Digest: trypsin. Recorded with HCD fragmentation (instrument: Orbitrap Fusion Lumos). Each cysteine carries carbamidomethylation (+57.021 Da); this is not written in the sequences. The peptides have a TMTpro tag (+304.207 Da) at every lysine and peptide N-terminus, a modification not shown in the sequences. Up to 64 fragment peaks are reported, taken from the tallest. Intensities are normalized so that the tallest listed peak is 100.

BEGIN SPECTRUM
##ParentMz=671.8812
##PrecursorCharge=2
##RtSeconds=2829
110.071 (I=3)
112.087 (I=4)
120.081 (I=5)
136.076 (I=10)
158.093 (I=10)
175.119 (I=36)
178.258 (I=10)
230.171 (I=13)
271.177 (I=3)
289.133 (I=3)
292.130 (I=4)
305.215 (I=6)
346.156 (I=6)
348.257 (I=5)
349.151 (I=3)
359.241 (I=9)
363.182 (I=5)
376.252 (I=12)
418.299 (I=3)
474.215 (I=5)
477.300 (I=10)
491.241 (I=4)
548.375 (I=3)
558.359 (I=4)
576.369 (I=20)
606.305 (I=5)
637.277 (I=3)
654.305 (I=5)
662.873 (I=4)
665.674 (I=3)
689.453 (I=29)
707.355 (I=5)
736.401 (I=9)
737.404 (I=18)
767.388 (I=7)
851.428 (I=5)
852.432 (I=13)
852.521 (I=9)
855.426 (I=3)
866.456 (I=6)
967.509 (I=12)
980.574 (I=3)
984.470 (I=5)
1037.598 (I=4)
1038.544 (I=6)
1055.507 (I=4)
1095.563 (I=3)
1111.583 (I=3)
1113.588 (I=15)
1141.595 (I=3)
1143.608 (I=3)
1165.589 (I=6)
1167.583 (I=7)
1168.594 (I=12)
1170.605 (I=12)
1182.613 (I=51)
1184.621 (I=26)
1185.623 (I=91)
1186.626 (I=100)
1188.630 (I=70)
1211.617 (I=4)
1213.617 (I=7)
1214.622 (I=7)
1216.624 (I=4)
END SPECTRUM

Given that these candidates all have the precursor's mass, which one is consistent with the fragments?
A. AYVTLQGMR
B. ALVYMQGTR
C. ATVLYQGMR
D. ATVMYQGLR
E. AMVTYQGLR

C = ATVLYQGMR.

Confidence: 99%
Ions assigned: [(175.119, "y1"), (363.182, "y3"), (491.241, "y4"), (654.305, "y5"), (767.388, "y6"), (866.456, "y7"), (967.509, "y8"), (376.252, "b1"), (477.300, "b2"), (576.369, "b3"), (689.453, "b4"), (852.521, "b5"), (980.574, "b6"), (1037.598, "b7"), (158.093, "y1-NH3"), (289.133, "y2-NH3"), (346.156, "y3-NH3"), (474.215, "y4-NH3"), (637.277, "y5-NH3"), (558.359, "b3-H2O"), (348.257, "a1"), (548.375, "a3"), (662.873, "prec-H2O^2+"), (349.151, "internal YQG"), (112.087, "imm. R-NH3"), (136.076, "imm. Y"), (305.215, "tag ion")]
Probable co-eluting peptide: ADDTFEALR [z=2] - y3 359.241, b3 606.305, b4 707.355, y6 736.401, y7 851.428, b8 1167.583